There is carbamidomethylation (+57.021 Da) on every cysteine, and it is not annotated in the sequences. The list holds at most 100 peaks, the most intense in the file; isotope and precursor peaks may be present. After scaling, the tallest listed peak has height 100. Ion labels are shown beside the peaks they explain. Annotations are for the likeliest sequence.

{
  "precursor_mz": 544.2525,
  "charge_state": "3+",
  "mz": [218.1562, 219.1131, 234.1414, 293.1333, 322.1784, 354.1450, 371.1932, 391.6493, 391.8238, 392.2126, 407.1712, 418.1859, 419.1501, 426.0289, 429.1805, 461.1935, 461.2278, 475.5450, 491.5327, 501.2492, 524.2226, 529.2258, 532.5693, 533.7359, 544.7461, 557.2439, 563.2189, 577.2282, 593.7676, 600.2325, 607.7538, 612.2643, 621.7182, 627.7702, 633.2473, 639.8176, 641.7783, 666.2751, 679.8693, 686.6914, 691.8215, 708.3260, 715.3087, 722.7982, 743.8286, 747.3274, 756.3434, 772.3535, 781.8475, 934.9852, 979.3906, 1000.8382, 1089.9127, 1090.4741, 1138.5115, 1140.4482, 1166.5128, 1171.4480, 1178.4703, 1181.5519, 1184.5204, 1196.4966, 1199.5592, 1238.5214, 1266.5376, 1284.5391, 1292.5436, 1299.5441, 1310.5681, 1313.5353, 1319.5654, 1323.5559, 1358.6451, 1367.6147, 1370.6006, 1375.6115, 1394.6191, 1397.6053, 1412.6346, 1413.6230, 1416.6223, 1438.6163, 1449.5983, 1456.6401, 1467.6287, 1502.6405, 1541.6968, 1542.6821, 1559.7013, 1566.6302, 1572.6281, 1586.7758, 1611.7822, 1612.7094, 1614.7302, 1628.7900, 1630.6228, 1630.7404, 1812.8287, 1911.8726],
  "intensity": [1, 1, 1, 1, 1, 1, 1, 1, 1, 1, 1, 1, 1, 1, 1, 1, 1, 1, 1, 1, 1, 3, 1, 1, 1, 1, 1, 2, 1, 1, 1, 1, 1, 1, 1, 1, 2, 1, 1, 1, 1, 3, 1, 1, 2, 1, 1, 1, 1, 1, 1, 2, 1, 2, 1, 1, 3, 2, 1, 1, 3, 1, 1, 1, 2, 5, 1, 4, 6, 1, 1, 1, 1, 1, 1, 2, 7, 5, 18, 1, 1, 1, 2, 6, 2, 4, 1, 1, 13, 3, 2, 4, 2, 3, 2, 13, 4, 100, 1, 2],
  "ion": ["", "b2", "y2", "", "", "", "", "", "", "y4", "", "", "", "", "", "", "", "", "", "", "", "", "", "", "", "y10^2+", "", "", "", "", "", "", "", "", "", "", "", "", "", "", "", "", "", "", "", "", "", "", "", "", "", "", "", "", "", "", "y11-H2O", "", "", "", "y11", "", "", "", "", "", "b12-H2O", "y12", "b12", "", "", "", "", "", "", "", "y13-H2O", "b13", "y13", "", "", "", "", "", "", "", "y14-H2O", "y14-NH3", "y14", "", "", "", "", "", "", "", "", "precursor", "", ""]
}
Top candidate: AFLDALQNQAEASSK and a calcium ion in place of two protons (+37.947 Da), position not fixed by the fragments
Confidence: very likely, 90%
Species: Homo sapiens
Neutral mass: 1629.736 Da

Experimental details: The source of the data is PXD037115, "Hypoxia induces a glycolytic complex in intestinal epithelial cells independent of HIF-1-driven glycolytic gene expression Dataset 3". Species: Homo sapiens. Sample conditions: strain: Caco-2; material: cells. Cleaved with trypsin. Note that the instrument was Q Exactive. Note that fragments of known charge are reported as if singly charged.